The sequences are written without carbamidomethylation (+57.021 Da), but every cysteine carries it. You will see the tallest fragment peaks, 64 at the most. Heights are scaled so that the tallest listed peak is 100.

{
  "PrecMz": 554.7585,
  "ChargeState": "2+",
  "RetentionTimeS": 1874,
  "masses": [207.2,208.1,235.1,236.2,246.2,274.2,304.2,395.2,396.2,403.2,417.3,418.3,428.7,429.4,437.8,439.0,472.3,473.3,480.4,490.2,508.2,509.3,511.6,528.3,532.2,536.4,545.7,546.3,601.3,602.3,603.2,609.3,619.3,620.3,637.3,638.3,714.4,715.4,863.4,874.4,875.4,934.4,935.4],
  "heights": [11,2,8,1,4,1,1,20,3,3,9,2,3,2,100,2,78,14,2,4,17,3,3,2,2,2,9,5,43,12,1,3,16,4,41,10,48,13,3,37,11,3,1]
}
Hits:
1. SFCLEPEAR	confident, 99%
PTMs: only the fixed ones; Elemental formula: C47H73N13O16S; Theoretical neutral mass: 1107.5019 Da; Error: +0.5 ppm; Cleavages seen: 6 of 8; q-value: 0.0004
Ion assignments: [(207.2, "a_2"), (235.1, "b_2"), (246.2, "y_2"), (395.2, "b_3"), (396.2, "b_3 13C"), (428.7, "y_7-H2O++"), (437.8, "y_7++"), (472.3, "y_4"), (473.3, "y_4 13C"), (490.2, "b_4-H2O"), (508.2, "b_4"), (509.3, "b_4 13C"), (545.7, "prec-H2O++"), (601.3, "y_5"), (602.3, "y_5 13C"), (609.3, "a_5"), (619.3, "b_5-H2O"), (620.3, "b_5-H2O 13C"), (637.3, "b_5"), (638.3, "b_5 13C"), (714.4, "y_6"), (715.4, "y_6 13C"), (863.4, "b_7"), (874.4, "y_7"), (875.4, "y_7 13C"), (934.4, "b_8"), (935.4, "b_8 13C")]

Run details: Sample conditions: run type: standard; material: synthetic tryptic peptide pool. The instrument was Orbitrap Fusion ETD, and the fragmentation method was CID. Low-resolution MS/MS; allow 0.5 m/z on fragment masses. Material: synthetic peptides.